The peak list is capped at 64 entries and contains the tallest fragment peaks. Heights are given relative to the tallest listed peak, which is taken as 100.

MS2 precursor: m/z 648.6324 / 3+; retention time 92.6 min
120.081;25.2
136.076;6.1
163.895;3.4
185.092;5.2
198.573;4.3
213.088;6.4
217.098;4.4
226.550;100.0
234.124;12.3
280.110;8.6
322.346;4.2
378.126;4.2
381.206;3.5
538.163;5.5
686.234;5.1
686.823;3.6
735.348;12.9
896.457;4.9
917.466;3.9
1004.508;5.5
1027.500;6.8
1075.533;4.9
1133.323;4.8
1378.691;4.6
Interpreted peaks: Imm-F (120.081), Imm-Y (136.076), a2 (280.110), b4 (538.163), y7 (917.466), y8 (1004.508), y9 (1075.533)
Candidate: C(+57.02)FDDFIAASEYLVEHK
Estimated confidence: very likely
Chemical formula: C88H126N20O28S
Calculated mass: 1942.8771 Da
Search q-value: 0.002
From protein: Prolyl endopeptidase (FOMPIDRAFT_1035541, S8EF69)
Position in protein: 567-582
Precursor neutral mass: 1942.875 Da
Order not shown by the fragments: C1-D4, F5-A7, E10-K16

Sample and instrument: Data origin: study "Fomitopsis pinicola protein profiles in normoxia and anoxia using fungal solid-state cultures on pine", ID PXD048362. In terms of species, the sample is from Fomitopsis pinicola. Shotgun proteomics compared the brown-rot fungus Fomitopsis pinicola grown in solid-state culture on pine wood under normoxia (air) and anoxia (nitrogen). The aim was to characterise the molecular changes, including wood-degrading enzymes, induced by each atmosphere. Protease for the digest: trypsin. The data come from Orbitrap Exploris 480.